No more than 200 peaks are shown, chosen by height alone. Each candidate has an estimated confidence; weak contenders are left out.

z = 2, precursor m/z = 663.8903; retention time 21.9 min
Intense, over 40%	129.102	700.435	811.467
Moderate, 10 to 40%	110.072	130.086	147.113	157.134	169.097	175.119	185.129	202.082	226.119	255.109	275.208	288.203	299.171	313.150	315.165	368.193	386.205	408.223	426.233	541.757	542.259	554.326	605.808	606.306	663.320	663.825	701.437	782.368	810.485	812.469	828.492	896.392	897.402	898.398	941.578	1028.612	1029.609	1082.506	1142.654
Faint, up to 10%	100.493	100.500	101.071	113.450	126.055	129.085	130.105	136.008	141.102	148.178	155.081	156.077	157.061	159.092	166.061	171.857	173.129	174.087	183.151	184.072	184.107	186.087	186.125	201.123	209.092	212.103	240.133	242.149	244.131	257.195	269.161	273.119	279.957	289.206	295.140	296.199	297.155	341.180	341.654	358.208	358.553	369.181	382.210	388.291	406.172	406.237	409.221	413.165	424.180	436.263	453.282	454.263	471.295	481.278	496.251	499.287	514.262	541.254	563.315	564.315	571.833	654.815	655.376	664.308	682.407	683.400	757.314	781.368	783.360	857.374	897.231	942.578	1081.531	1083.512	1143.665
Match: LANSIQPNTIKK
Match confidence: 99%
Share of listed intensity explained: 59%; Protein match: Calponin-homology (CH) domain-containing protein (M513_04591, A0A085NV11); Organism: Trichuris suis; Observed mass: 1325.766 Da; Stretches of unproven order: L1-A2, P7-T9
Ion assignments:
700.435 → y6
811.467 → y7-NH3
129.102 → y1-H2O
368.193 → b4-H2O
157.134 → a2
185.129 → b2
701.437 → y6 isotope
1028.612 → y9
810.485 → y7-H2O
275.208 → y2
828.492 → y7
941.578 → y8
147.113 → y1
202.082 → NS internal
1142.654 → y10
812.469 → y7-NH3 isotope
386.205 → b4
130.086 → y1-NH3
299.171 → b3
313.150 → PNT internal
315.165 → NSI internal
226.119 → QP internal
426.233 → SIQP internal
1029.609 → y9 isotope
255.109 → ANS-H2O internal
297.155 → NSI-H2O internal
186.087 → AN internal
1143.665 → y10 isotope
942.578 → y8 isotope
101.071 → imm Q
174.087 → NS-CO internal
273.119 → ANS internal
295.140 → PNT-H2O internal
655.376 → precursor-NH3 2+
571.833 → y10 2+
406.237 → y7-NH3 2+
184.072 → NS-H2O internal
481.278 → b5-H2O
173.129 → SI-CO internal
499.287 → b5
201.123 → SI internal
471.295 → y8 2+
130.105 → y1-H2O isotope
369.181 → b4-NH3
563.315 → y10-NH3 2+
358.208 → a4
212.103 → PN internal
388.291 → y3
257.195 → y2-H2O
242.149 → IQ internal
184.107 → PN-CO internal

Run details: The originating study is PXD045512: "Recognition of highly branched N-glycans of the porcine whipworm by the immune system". The sample analysed here came from Trichuris suis. Proteins were digested with trypsin. For these measurements the instrument was Q Exactive.